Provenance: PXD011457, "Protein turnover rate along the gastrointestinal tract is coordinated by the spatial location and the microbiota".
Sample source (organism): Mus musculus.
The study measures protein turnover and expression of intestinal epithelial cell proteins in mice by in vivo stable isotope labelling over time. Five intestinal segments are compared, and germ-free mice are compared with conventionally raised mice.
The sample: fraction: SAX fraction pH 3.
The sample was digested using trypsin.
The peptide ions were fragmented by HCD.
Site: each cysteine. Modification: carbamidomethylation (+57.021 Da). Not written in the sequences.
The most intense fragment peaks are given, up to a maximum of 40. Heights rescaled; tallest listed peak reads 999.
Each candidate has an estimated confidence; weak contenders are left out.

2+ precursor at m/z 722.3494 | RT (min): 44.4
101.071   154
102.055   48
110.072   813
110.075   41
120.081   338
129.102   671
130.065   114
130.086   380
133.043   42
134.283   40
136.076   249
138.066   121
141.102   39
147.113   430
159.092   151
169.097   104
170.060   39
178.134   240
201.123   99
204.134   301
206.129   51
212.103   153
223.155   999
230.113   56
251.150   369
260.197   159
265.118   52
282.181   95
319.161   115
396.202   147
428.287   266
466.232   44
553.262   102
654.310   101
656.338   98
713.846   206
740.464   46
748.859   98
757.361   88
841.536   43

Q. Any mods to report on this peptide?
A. No, none to report.

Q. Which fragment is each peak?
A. y1 = 147.11; y2 = 204.13; y3 = 319.16; y4 = 466.23; y5 = 553.26; y6 = 654.31; b2 = 251.15; y1-H2O = 129.10; y1-NH3 = 130.09; b3-H2O = 396.20; a2 = 223.16; int. QT-H2O = 212.10; int. QT = 230.11; int. YT = 265.12; imm(Q) = 101.07; imm(H) = 110.07; imm(F) = 120.08; imm(Y) = 136.08

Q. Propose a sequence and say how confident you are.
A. HIYTFQTSFDGK
Conf.: 99%

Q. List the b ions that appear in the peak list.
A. b2.

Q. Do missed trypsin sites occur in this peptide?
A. Missed cleavages: none.